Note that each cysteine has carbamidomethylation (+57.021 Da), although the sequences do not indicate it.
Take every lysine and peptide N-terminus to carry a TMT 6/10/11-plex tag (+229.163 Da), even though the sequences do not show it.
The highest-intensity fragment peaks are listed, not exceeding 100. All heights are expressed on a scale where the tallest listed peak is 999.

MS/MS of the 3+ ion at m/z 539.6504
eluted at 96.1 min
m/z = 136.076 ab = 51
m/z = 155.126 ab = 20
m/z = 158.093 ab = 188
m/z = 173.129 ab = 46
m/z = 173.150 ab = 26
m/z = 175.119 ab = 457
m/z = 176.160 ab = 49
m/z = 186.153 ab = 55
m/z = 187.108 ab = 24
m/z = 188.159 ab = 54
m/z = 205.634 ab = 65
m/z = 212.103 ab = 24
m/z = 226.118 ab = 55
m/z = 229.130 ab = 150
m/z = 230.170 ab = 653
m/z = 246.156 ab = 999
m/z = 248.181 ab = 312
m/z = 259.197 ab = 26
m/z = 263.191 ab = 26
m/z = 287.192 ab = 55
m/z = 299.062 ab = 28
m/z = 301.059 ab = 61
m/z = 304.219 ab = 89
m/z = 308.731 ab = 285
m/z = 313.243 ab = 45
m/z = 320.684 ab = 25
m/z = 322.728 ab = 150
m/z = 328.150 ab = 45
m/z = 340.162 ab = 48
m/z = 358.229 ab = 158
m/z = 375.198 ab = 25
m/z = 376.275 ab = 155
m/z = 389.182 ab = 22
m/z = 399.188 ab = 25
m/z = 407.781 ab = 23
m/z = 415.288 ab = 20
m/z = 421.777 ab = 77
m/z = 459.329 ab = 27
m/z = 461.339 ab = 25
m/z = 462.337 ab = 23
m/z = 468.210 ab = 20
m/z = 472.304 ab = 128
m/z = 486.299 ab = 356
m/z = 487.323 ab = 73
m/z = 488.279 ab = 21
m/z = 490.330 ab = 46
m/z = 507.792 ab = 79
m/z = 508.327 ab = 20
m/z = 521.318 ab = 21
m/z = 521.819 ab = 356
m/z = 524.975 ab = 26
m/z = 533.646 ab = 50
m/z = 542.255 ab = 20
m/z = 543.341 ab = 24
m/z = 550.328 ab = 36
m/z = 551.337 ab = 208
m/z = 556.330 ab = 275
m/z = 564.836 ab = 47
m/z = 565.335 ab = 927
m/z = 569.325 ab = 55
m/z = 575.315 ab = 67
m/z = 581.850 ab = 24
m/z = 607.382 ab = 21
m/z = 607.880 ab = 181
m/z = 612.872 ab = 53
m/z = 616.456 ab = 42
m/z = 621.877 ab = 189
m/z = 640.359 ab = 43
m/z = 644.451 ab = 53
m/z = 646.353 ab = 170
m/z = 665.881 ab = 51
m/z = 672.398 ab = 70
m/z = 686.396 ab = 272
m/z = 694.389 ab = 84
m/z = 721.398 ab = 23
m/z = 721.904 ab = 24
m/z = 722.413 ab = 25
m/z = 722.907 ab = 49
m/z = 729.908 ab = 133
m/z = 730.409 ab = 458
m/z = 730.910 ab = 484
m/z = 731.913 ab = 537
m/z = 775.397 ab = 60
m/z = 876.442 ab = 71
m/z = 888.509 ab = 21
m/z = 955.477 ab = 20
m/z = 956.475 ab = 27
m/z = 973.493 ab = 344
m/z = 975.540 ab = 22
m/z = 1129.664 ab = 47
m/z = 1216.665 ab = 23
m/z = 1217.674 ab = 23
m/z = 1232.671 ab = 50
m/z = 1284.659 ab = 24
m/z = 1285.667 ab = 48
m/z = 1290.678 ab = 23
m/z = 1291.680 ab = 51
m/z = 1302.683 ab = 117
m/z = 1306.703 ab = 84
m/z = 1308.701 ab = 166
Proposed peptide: GKPTEASIEAR (99%)
Mods: only the fixed ones
Chemical formula: C64[13C]8H123N17[15N]2O22
Precursor error: -0.3 ppm
Cleavages seen: 10 of 10
From protein: Protein SDA1 homolog (SDAD1, Q9NVU7)
Location: 453-463
Protein's organism: Homo sapiens
Observed mass: 1615.929 Da
Peak annotations: 158.093 [y1-NH3+], 175.119 [y1+], 229.130 [y2-NH3+], 230.170 [cleaved tag], 246.156 [y2+], 259.197 [a1+], 287.192 [b1+], 322.728 [b2++], 328.150 [int(PTE)], 375.198 [y3+], 399.188 [int(PTEA)], 421.777 [b4++], 486.299 [b5++], 488.279 [y4+], 521.819 [b6++], 533.646 [precursor-H2O+++], 556.330 [b7-H2O++], 565.335 [b7++], 575.315 [y5+], 612.872 [b8-H2O++], 616.456 [a2+], 621.877 [b8++], 644.451 [b2+], 646.353 [y6+], 665.881 [y10++], 686.396 [b9++], 775.397 [y7+], 876.442 [y8+], 955.477 [y9-H2O+], 956.475 [y9-NH3+], 973.493 [y9+], 1129.664 [b7+]

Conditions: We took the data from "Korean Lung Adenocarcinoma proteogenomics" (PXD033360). The sample comes from Homo sapiens. The sample: material: lung tissue; clinical group: never-smoker lung adenocarcinoma without EGFR or ALK alteration; extract: tryptic peptides, high-pH reversed-phase fraction, global proteome; fraction: 18. Proteins were cut into peptides with trypsin. Fragmentation by HCD; spectra measured on Q Exactive.